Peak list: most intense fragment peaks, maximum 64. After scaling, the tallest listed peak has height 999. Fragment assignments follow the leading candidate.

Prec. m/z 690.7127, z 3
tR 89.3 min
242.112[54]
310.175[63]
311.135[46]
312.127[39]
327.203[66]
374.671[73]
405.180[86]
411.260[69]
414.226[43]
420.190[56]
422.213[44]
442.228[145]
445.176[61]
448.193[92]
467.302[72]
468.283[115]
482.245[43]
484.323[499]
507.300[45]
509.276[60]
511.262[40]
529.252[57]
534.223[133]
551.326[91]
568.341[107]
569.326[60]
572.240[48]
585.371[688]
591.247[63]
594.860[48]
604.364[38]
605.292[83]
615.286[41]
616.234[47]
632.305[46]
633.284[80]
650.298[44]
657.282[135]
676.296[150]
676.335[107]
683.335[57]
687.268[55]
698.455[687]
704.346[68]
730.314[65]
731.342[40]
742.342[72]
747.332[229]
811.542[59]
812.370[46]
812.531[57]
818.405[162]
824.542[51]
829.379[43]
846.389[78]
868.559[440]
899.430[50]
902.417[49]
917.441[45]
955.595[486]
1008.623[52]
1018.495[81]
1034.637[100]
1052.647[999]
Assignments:
* 484.323 = y_4
* 585.371 = y_5 +T
* 698.455 = y_6 +I
* 811.542 = y_7 +L
* 868.559 = y_8 +G
* 955.595 = y_9 +S
* 1052.647 = y_10 +P
* 442.228 = b_4
* 529.252 = b_5 +S
* 676.296 = b_6 +M[Oxidation]
* 747.332 = b_7 +A
* 846.389 = b_8 +V
* 917.441 = b_9 +A
* 1018.495 = b_10 +T
* 467.302 = y_4-NH3
* 568.341 = y_5-NH3
* 1034.637 = y_10-H2O
* 604.364 = y_12-NH3 2+
* 311.135 = b_3-H2O
* 683.335 = b_7-CH4SO
* 730.314 = b_7-NH3
* 829.379 = b_8-NH3
* 899.430 = b_9-H2O
* 818.405 = a_8
* 242.112 = int(PSG)
* 405.180 = int(SM[Oxidation]AV)
* 411.260 = int(ITPV)
* 468.283 = int(PSGLI)
* 569.326 = int(PSGLIT)
Top hit: NVDISM[Oxidation]AVATPSGLITPVIR [very high, 99%]
Modifications: oxidation on M6; Elemental formula: C90H156N24O29S; Theoretical neutral mass: 2069.1191 Da; From protein: Dihydrolipoyllysine-residue acetyltransferase component of pyruvate dehydrogenase complex, mitochondrial (lat1, O59816); Taxon: Schizosaccharomyces pombe; Measured neutral mass: 2069.116 Da; Order not shown by the fragments: N1-I4, P17-R20

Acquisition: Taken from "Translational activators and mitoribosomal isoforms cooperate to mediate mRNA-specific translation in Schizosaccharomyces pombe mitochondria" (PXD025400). Sample from Schizosaccharomyces pombe 927. Proteins were cut into peptides with trypsin. Acquisition was done on timsTOF Pro.